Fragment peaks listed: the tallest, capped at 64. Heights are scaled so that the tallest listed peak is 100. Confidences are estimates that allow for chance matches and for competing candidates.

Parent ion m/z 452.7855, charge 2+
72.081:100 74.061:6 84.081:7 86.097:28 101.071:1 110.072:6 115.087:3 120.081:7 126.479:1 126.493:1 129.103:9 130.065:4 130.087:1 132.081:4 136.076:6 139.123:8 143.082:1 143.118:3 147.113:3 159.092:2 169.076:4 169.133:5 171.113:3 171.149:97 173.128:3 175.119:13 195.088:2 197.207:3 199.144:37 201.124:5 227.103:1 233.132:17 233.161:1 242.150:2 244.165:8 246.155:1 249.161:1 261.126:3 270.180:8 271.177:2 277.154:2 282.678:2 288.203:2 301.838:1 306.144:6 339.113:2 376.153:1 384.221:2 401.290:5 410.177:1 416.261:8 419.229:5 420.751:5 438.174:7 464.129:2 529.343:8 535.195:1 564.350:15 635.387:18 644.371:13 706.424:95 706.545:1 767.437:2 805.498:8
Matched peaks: {"175.119": "y1 +R", "288.203": "y2 +I", "401.290": "y3 +L", "564.350": "y4 +Y", "282.678": "y4++", "635.387": "y5 +A", "706.424": "y6 +A", "805.498": "y7 +V", "199.144": "b2 +VV", "270.180": "b3 +A", "271.177": "y2-NH3", "171.149": "a2", "115.087": "int(AA-CO)", "143.082": "int(AA)", "143.118": "int(VA-CO)", "171.113": "int(VA)", "242.150": "int(VAA)", "249.161": "int(YL-CO)", "277.154": "int(YL)", "306.144": "int(AAY)", "419.229": "int(AAYL)", "72.081": "Imm-V", "86.097": "Imm-L/I", "136.076": "Imm-Y"}
Peptide call: VVAAYLIR - 0.99
Calculated monoisotopic mass: 903.5542 Da; Share of listed intensity explained: 73%; Backbone bonds with an ion: 7 of 7; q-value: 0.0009; Protein match: Beta-mannosidase B (SMACR_01576, A0A8S8ZWR7); Species: Sordaria macrospora; Measured neutral mass: 903.556 Da; Stretches of unproven order: none

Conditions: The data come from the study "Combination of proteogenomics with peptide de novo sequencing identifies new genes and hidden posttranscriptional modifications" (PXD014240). Taxonomy: Sordaria macrospora. The sample: strain: R19027 (wild type); genotype: wild type; genome: PRJNA391581; material: mycelium; time: 7 days; medium: BMM liquid medium; method: trypsin digestion, pH 8. The protease used was trypsin.